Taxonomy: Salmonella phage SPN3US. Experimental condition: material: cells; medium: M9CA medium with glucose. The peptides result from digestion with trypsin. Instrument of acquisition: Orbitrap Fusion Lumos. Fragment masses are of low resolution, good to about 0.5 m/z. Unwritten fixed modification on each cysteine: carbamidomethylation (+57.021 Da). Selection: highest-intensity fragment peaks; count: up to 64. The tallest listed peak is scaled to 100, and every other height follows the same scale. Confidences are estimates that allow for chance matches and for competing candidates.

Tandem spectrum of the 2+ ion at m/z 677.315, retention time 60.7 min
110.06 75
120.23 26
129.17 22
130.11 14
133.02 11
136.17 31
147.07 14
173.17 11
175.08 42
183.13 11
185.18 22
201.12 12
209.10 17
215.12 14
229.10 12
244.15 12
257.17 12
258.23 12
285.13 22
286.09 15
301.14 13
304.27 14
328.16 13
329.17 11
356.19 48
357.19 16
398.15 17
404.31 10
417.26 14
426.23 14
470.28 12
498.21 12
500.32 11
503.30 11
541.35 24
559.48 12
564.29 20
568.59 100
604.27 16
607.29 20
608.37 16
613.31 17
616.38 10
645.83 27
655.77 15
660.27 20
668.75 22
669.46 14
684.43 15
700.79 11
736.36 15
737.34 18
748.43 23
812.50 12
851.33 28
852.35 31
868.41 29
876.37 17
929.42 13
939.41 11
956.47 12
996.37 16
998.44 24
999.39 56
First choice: FAHFDEGFVER
Confidence in the match: 99%
Modifications: none
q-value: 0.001
Observed mass: 1352.615 Da
Stretches of unproven order: F1-A2, G7-E10
Labelled peaks: 175.08 y1 | 607.29 y5 | 736.36 y6 | 851.33 y7 | 426.23 y7++ | 998.44 y8 | 568.59 y9++ | 356.19 b3 | 503.30 b4 | 201.12 b2-H2O | 328.16 a3 | 304.27 y2 or y5++ | 110.06 Imm-H | 357.19 b3 13C